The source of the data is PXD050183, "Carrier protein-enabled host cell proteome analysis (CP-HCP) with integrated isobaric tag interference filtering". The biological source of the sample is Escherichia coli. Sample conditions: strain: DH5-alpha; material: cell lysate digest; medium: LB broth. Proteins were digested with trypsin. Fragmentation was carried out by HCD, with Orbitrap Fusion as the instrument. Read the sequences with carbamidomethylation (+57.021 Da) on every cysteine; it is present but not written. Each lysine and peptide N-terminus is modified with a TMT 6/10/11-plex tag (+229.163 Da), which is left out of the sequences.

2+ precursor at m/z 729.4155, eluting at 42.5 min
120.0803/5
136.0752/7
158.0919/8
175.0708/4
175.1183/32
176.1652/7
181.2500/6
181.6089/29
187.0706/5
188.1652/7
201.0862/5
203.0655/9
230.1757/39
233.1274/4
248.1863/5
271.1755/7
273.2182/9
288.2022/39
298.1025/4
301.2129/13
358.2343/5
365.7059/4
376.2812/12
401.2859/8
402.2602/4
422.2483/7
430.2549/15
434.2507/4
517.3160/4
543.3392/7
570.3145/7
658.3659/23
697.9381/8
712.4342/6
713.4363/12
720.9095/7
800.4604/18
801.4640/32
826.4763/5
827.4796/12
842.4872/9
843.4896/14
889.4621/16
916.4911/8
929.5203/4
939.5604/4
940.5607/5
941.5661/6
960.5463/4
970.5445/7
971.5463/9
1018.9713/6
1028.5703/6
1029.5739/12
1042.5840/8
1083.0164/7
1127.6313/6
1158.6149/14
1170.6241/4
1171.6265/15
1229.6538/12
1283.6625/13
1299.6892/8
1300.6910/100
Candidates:
1. AELDALQAEIR (99%)
Mods: only the fixed ones | Formula: C60[13C]4H109N16[15N]O21 | Theoretical neutral mass: 1456.8088 Da | Mass error: +5.2 ppm | Share of listed intensity explained: 28% | Bonds covered: 8 of 10 | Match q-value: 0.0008 | Taxon: Escherichia coli | Precursor neutral mass: 1456.816 Da
Matched peaks:
120.0803/5 = ?
136.0752/7 = ?
158.0919/8 = y1-NH3
175.0708/4 = ?
175.1183/32 = y1
176.1652/7 = ?
181.2500/6 = ?
181.6089/29 = ?
187.0706/5 = ?
188.1652/7 = ?
201.0862/5 = ?
203.0655/9 = ?
230.1757/39 = ?
233.1274/4 = ?
248.1863/5 = ?
271.1755/7 = y2-NH3
273.2182/9 = ?
288.2022/39 = y2
298.1025/4 = ?
301.2129/13 = b1
358.2343/5 = ?
365.7059/4 = ?
376.2812/12 = ?
401.2859/8 = ?
402.2602/4 = a2
422.2483/7 = ?
430.2549/15 = b2
434.2507/4 = ?
517.3160/4 = ?
543.3392/7 = b3
570.3145/7 = y10-H2O^2
658.3659/23 = b4
697.9381/8 = ?
712.4342/6 = ?
713.4363/12 = ?
720.9095/7 = prec-NH3^2
800.4604/18 = y7
801.4640/32 = ?
826.4763/5 = ?
827.4796/12 = ?
842.4872/9 = b6
843.4896/14 = ?
889.4621/16 = ?
916.4911/8 = ?
929.5203/4 = ?
939.5604/4 = ?
940.5607/5 = ?
941.5661/6 = ?
960.5463/4 = ?
970.5445/7 = b7
971.5463/9 = ?
1018.9713/6 = ?
1028.5703/6 = y9
1029.5739/12 = ?
1042.5840/8 = ?
1083.0164/7 = ?
1127.6313/6 = ?
1158.6149/14 = ?
1170.6241/4 = b9
1171.6265/15 = ?
1229.6538/12 = ?
1283.6625/13 = ?
1299.6892/8 = ?
1300.6910/100 = ?